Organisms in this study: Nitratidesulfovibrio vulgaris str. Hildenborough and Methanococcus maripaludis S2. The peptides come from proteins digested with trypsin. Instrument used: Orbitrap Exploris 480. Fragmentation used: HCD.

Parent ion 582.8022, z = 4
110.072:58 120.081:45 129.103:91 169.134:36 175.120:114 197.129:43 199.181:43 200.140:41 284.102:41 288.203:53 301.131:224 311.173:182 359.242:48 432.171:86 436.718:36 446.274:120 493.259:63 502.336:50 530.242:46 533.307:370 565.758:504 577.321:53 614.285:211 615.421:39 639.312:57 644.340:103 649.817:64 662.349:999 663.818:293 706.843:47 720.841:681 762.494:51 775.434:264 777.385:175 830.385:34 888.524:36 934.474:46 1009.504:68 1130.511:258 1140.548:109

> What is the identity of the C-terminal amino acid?
Arginine (R)

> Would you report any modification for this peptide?
Negative.

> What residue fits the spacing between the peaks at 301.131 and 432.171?
The gap equals 131.040 and corresponds to methionine (M), which has a residue mass of 131.040.

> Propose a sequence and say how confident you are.
YHMGIDRDAAPVNLIESSAIR
How sure: 0.99
Next best: none

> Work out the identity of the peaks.
mz,ion
175.120,y1 +R
288.203,y2 +I
359.242,y3 +A
446.274,y4 +S
533.307,y5 +S
662.349,y6 +E
775.434,y7 +I
888.524,y8 +L
301.131,b2 +YH
432.171,b3 +M
530.242,b9²⁺
1130.511,b10 +A
565.758,b10²⁺
614.285,b11²⁺ +P
663.818,b12²⁺ +V
720.841,b13²⁺ +N
777.385,b14²⁺ +L
644.340,y6-H2O
169.134,internal-PV-CO
197.129,internal-PV
311.173,internal-PVN
110.072,immonium H

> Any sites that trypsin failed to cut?
The count is 1, after R7.

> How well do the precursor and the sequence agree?
Theory gives m/z 582.7996; the error is then +4.5 ppm.

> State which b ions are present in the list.
b2, b3, b9, b10, b11, b12, b13 and b14.

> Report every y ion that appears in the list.
y1, y2, y3, y4, y5, y6, y7 and y8.